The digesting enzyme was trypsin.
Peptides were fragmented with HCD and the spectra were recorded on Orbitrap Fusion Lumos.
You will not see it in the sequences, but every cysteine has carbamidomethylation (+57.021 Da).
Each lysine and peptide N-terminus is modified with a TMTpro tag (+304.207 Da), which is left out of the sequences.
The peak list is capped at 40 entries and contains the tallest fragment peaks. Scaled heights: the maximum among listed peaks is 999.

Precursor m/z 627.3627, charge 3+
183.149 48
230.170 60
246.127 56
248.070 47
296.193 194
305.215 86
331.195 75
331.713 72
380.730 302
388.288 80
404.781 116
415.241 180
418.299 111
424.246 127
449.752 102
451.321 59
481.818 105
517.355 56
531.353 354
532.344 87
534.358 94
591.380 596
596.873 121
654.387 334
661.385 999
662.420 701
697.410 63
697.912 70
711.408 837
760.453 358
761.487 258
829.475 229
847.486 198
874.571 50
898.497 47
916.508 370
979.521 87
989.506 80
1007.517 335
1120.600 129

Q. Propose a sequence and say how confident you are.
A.
1) KAPGVMDNPLVM | 0.98

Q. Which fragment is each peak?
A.
cleaved tag	305.215
b2++	404.781
b4++	481.818
b5++	531.353
b6++	596.873
b7++	654.387
b8++	711.408

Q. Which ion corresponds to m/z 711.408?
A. Identity of m/z 711.408: b8++ - the first 8 residues (KAPGVMDN), charge 2+.

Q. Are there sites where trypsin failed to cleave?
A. 1, C-terminal to K1.

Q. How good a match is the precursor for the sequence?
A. Calculated m/z 627.3592 implies an error of +5.6 ppm.